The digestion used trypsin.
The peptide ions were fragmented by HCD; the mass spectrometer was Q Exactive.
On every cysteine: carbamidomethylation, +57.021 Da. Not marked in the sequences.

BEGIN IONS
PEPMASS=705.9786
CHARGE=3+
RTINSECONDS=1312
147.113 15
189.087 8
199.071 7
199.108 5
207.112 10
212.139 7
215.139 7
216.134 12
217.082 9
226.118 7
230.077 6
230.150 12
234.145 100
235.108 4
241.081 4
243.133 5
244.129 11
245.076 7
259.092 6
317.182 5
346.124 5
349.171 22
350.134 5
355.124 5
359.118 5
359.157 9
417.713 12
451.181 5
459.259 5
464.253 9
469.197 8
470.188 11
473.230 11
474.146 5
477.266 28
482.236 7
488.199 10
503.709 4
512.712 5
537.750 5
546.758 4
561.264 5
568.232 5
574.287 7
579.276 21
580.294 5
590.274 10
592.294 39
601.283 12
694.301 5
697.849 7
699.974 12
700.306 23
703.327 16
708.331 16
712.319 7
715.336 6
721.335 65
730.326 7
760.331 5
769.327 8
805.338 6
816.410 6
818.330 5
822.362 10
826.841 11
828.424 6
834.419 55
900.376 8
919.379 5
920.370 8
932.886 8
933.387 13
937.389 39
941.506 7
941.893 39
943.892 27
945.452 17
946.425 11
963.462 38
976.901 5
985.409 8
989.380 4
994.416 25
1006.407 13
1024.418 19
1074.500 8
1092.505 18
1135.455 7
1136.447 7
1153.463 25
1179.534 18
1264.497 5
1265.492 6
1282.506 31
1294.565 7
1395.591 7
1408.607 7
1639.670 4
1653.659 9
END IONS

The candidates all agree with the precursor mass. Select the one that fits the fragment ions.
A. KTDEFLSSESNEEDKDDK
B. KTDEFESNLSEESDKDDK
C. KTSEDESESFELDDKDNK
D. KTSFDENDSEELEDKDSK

D

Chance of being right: 99%
Peak annotations:
ion	m/z
y(1)	147.113
internal TS	189.087
internal SE-H2O	199.071
internal SF-CO	207.112
b(2)-H2O	212.139
internal EL-CO	215.139
y(2)-H2O	216.134
internal SE	217.082
internal ND	230.077
b(2)	230.150
y(2)	234.145
internal SF	235.108
internal EE-H2O	241.081
internal EL	243.133
internal DK	244.129
internal DE	245.076
internal EE	259.092
b(3)	317.182
internal SEE	346.124
y(3)	349.171
internal SFD	350.134
internal DEN	359.118
internal DKD	359.157
y(7)^2	417.713
internal TSFD	451.181
y(4)-H2O	459.259
b(4)	464.253
b(8)^2	469.197
y(8)-H2O^2	473.230
internal DEND	474.146
y(4)	477.266
y(8)^2	482.236
internal EDKD	488.199
b(9)-H2O^2	503.709
b(9)^2	512.712
y(9)-H2O^2	537.750
y(9)^2	546.758
b(5)-H2O	561.264
b(10)-H2O^2	568.232
y(5)-H2O	574.287
b(5)	579.276
y(10)^2	590.274
y(5)	592.294
precursor-H2O^3	699.974
precursor-NH3^3	700.306
y(6)-H2O	703.327
y(6)	721.335
y(13)^2	769.327
b(7)-NH3	805.338
y(7)-H2O	816.410
y(14)-NH3^2	818.330
b(7)	822.362
y(14)^2	826.841
y(7)	834.419
y(15)^2	900.376
b(8)-H2O	919.379
b(8)-NH3	920.370
b(16)-H2O^2	932.886
b(16)-NH3^2	933.387
b(8)	937.389
b(16)^2	941.893
y(16)^2	943.892
y(8)-H2O	945.452
y(8)	963.462
b(17)-NH3^2	976.901
b(17)^2	985.409
y(17)^2	994.416
b(9)-H2O	1006.407
b(9)	1024.418
y(9)-H2O	1074.500
y(9)	1092.505
b(10)-H2O	1135.455
b(10)-NH3	1136.447
b(10)	1153.463
y(10)	1179.534
b(11)-H2O	1264.497
b(11)-H2O 13C	1265.492
b(11)	1282.506
y(11)	1294.565
b(12)	1395.591
y(12)	1408.607
b(14)	1639.670